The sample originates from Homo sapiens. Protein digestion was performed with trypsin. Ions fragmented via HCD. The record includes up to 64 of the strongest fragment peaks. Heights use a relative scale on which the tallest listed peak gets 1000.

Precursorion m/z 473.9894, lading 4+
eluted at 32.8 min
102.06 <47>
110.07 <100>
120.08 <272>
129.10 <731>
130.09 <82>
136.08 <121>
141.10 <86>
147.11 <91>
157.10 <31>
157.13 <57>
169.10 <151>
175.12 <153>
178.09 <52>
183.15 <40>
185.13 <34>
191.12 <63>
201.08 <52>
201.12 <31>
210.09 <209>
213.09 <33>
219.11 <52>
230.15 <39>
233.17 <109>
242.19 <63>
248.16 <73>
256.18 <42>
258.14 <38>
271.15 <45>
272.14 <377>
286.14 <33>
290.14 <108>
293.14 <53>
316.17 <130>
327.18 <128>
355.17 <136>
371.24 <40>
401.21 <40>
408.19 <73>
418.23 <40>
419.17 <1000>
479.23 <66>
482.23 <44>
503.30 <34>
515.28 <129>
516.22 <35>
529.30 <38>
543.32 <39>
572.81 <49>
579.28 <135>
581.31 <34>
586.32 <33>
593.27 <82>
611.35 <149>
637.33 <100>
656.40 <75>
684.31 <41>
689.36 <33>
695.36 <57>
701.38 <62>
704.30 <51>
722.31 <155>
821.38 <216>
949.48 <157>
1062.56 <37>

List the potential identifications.
RDM[Oxidation]PPAFIKVENAC[Carbamidomethyl]TK
Estimated confidence: almost certain

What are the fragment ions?
- 147.11: y1 +K
- 248.16: y2 +T
- 408.19: y3 +C[Carbamidomethyl]
- 479.23: y4 +A
- 593.27: y5 +N
- 722.31: y6 +E
- 821.38: y7 +V
- 949.48: y8 +K
- 1062.56: y9 +I
- 689.36: y12 2+ +PAF
- 272.14: b2 +RD
- 419.17: b3 +M[Oxidation]
- 210.09: b3 2+
- 516.22: b4 +P
- 684.31: b6 +PA
- 586.32: b10 2+
- 129.10: y1-H2O
- 130.09: y1-NH3
- 230.15: y2-H2O
- 704.30: y6-H2O
- 355.17: b3-CH4SO
- 201.08: b3-H2O 2+
- 141.10: internal-PA-CO
- 169.10: internal-PA
- 191.12: internal-AF-CO
- 219.11: internal-AF
- 242.19: internal-IK
- 316.17: internal-PAF
- 102.06: imm. E
- 120.08: imm. F